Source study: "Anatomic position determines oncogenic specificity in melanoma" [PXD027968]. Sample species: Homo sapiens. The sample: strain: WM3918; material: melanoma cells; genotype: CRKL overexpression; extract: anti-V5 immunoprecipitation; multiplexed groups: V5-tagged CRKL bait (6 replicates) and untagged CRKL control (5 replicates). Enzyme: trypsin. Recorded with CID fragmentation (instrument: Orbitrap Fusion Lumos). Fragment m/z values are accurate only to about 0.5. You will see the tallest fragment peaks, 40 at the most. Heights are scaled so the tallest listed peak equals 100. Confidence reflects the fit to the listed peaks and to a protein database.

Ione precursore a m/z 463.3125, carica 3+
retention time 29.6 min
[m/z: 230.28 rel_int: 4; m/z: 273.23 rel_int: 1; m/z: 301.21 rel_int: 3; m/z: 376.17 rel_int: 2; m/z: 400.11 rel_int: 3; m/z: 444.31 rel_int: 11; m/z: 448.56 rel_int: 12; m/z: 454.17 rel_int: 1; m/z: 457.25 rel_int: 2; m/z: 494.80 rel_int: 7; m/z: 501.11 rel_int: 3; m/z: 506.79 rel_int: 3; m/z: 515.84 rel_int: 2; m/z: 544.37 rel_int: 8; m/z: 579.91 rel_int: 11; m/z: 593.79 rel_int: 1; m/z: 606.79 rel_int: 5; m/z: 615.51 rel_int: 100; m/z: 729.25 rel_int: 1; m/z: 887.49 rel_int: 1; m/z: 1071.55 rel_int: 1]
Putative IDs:
  [+229.1629]-SAIGK[+229.1629]PK[+229.1629] - 0.90
PTMs: a TMT 6/10/11-plex tag on the N-terminus, a TMT 6/10/11-plex tag on K5 and a TMT 6/10/11-plex tag on K7 | Chemical formula: C55[13C]12H117N12[15N]3O15 | Calculated mass: 1386.9167 Da | Precursor error: -0.8 ppm | Cleavages seen: 3 of 6 | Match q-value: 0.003 | Organism: Homo sapiens | Order taken from the database: A2-I3, G4-P6
Interpreted peaks: 376.17 y1; 444.31 y4^2; 457.25 precursor-H2O^3; 501.11 b3; 506.79 b6^2; 887.49 y4; 1071.55 y6